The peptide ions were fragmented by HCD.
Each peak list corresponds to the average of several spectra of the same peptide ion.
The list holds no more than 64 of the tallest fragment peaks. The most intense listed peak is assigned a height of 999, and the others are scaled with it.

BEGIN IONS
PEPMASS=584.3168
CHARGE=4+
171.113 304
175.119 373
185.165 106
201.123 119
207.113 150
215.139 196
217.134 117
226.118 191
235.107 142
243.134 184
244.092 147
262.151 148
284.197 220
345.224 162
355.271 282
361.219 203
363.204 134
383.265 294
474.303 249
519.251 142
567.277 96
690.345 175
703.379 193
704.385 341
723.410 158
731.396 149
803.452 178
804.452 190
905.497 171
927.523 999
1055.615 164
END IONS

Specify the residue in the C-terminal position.
Arginine, written R.

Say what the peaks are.
175.119 is y(1); 262.151 is y(2); 361.219 is y(3); 474.303 is y(4); 927.523 is y(8); 1055.615 is y(9); 723.410 is y(13)^2; 171.113 is b(2); 284.197 is b(3); 690.345 is b(6); 207.113 is YA-CO internal; 215.139 is IE-CO internal; 235.107 is YA internal; 243.134 is IE internal; 244.092 is EN internal

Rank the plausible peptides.
- AVIENYAQYAGVKPEQVLVSR	near certain

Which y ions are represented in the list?
y1, y2, y3, y4, y8, y9 and y13.

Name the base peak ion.
m/z: 927.523 | Ion: y(8) | Description: the last 8 residues (PEQVLVSR), charge 1+

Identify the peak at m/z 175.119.
m/z: 175.119 | Ion: y(1) | Description: the last residue (R), charge 1+

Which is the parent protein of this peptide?
Histidinol-phosphate aminotransferase (hisC, P06986), residues 62 to 82.